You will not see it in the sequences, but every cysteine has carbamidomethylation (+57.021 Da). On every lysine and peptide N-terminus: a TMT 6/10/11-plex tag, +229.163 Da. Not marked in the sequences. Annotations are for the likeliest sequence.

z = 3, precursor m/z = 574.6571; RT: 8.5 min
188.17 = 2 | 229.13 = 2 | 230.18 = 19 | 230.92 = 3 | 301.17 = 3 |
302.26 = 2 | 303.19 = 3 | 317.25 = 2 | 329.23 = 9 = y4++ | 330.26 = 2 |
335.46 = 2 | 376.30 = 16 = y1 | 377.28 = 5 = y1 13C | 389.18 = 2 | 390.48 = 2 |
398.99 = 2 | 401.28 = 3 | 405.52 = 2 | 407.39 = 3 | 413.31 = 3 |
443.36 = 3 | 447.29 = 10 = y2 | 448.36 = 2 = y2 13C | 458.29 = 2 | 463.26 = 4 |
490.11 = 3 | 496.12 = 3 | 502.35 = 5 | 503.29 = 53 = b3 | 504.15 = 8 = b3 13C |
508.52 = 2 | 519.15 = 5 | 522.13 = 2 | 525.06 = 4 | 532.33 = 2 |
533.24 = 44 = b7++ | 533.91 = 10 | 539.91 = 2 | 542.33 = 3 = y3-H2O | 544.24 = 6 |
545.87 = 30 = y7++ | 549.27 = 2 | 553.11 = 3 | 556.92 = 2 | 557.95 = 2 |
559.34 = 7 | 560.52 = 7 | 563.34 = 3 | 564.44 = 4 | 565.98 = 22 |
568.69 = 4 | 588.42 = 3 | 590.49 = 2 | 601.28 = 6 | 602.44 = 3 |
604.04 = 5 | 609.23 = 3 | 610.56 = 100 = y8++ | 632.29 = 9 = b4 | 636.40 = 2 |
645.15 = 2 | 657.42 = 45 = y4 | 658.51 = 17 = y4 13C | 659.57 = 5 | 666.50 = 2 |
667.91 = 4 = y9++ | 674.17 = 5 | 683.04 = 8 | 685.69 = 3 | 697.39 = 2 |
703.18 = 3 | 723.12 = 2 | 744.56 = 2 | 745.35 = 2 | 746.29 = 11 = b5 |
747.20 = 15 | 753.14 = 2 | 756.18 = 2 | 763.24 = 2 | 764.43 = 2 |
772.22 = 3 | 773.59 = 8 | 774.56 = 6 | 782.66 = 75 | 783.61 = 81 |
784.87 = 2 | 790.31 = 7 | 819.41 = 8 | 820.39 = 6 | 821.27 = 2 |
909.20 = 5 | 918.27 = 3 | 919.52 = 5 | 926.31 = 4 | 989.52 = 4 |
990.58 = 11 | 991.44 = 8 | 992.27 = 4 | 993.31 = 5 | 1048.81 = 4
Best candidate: SADENYRPLAK, probability 99%
Elemental formula: C70[13C]8H126N18[15N]2O23
Monoisotopic mass: 1720.9514 Da
Error: -1.1 ppm
Matched intensity: 43%
Cleavages seen: 7 of 10
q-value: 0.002
Protein match: Pericentriolar material 1 protein (PCM1, Q15154)
Termini: one end was not made by the enzyme
Order taken from the database: S1-A2, Y6-R7, P8-L9

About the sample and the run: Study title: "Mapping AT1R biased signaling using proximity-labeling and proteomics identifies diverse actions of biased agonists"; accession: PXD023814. The sample analysed here came from Homo sapiens. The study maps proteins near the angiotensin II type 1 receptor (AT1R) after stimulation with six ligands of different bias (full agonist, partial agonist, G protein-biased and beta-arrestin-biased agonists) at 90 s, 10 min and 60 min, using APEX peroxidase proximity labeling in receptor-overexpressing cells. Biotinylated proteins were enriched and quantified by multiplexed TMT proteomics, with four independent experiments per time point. Recorded for this sample: material: cells (streptavidin-enriched proximity-labeled proteins); genotype: doxycycline-inducible AT1R-APEX overexpression; extract: biotin-streptavidin enrichment; method: TMT multiplexed labeling, Orbitrap. The digest was prepared with trypsin. Tandem mass spectra were obtained by CID. Fragment tolerance: 0.5 m/z.